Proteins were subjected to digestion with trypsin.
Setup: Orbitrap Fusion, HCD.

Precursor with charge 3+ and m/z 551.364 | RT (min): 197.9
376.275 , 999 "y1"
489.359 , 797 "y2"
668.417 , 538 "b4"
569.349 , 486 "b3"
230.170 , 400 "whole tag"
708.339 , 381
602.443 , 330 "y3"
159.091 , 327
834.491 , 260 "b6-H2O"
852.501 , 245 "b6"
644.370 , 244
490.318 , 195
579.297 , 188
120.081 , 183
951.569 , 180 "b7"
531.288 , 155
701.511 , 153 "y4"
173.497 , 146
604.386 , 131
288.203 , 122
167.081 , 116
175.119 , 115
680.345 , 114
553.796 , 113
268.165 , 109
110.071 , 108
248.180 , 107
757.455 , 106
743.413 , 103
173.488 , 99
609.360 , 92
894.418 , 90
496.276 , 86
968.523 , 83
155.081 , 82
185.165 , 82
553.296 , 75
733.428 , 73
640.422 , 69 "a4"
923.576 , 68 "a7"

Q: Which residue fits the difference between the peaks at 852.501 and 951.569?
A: Difference 99.068, in line with valine (V) (residue mass 99.068).

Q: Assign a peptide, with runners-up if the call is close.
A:
#1 [+229.1629]-PLEVPSVVIIK[+229.1629] [99%]

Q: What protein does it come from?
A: Titin (A0A480SN35), residues 25584 to 25594 (shared; other genes: 18).

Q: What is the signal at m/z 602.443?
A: That peak, m/z 602.443, is y3: the last 3 residues (IIK), charge 1+.

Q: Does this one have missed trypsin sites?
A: Count: 0.